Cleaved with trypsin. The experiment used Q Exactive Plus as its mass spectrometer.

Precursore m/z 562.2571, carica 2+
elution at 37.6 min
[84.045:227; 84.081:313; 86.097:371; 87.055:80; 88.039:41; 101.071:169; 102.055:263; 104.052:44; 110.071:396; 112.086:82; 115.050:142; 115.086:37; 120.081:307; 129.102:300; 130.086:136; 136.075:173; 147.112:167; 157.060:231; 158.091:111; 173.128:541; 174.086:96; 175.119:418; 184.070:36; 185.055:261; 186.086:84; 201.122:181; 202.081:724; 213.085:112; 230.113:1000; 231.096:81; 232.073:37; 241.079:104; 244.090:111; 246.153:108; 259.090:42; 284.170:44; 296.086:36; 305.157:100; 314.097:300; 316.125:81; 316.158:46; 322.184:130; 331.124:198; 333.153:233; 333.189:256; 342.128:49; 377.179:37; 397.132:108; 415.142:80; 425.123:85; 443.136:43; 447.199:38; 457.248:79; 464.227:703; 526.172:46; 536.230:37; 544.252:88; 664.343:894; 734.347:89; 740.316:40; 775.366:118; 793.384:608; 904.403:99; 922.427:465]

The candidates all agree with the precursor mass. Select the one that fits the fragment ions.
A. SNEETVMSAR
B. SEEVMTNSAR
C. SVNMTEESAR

A, sequence SNEETVMSAR.

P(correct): 99%
Peak annotations: 84.05 (imm. E-H2O), 87.06 (imm. N), 102.06 (imm. E), 104.05 (imm. M), 112.09 (imm. R-NH3), 158.09 (y1-NH3), 173.13 (int. TV-CO), 174.09 (a2), 175.12 (y1), 184.07 (b2-H2O), 185.06 (b2-NH3), 201.12 (int. TV), 202.08 (b2), 213.09 (int. ET-H2O), 231.10 (int. ET), 241.08 (int. EE-H2O), 244.09 (int. NE), 246.15 (y2), 259.09 (int. EE), 314.10 (b3-NH3), 316.16 (y3-NH3), 331.12 (b3), 333.19 (y3), 443.14 (b4-NH3), 447.20 (y4-NH3), 464.23 (y4), 664.34 (y6), 793.38 (y7), 922.43 (y8)